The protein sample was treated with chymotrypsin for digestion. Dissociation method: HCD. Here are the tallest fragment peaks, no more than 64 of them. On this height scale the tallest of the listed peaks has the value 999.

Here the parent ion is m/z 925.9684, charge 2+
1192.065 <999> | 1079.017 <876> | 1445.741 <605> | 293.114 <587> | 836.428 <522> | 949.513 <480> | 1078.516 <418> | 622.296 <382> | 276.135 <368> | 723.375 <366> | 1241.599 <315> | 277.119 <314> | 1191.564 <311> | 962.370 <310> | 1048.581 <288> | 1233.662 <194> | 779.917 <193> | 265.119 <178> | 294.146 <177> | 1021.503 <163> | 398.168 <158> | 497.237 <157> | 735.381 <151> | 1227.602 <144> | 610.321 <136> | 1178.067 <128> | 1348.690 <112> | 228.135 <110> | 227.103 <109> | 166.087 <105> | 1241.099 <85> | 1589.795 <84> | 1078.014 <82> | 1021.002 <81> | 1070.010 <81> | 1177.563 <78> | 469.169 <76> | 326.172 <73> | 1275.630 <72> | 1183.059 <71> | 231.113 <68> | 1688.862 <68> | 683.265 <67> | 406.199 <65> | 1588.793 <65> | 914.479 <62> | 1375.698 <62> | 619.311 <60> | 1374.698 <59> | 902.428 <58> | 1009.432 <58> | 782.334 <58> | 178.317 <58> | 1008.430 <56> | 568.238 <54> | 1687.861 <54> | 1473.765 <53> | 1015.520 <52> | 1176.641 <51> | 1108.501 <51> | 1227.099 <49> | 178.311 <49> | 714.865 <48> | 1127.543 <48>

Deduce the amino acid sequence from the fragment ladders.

Precursor record: m/z 925.9684 | charge 2+ | neutral mass 1849.922 Da.

In the y series, reading runs from the C-terminus and begins at water plus a proton (19.018):
y1 166.087: +147.069 = F
y? 622.296: +456.209 = a gap that this step does not resolve
y? 735.381: +113.085 = L/I
y? 836.428: +101.047 = T
y? 949.513: +113.085 = L/I
y? 1048.581: +99.068 = V
y? 1176.641: +128.060 = Q
y? 1233.662: +57.021 = G
y? 1348.690: +115.028 = D
y? 1445.741: +97.051 = P
y? 1687.861: +242.120 = maybe E + L/I, or K + N, or N + Q; order not shown
MH+ minus the last y ion: 163.07 = Y

b ladder as read from the N-terminus, with a proton (1.007) as the base:
b2 293.114: +292.107 = maybe E + Y; order not shown
b3 406.199: +113.085 = L/I
b? 902.428: +496.229 = a gap that this step does not resolve
b? 1015.520: +113.092 = L/I

Across the two ladders, b 293.114 to the complement of y 1687.861: 129.04 = E

Sequence with mass gaps: YELPDGQVLTL(456.209 Da)F. Each L may be isoleucine.

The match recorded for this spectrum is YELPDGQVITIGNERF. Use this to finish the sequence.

The gap of 456.209 is GNER, calculated 456.208.
Peptide mass: 1849.921 Da (calculated).

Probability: 0.99
What each peak is:
166.087 y1
265.119 a2
293.114 b2
326.172 int LPD
398.168 int PDGQ
406.199 b3
497.237 int PDGQV
610.321 int PDGQVI
622.296 y5
714.865 y13-NH3++
723.375 y13++
735.381 y6
779.917 y14++
836.428 y7
902.428 b8
949.513 y8
1015.520 b9
1048.581 y9
1176.641 y10
1233.662 y11
1348.690 y12
1445.741 y13
1687.861 y15
1688.862 y15 isotope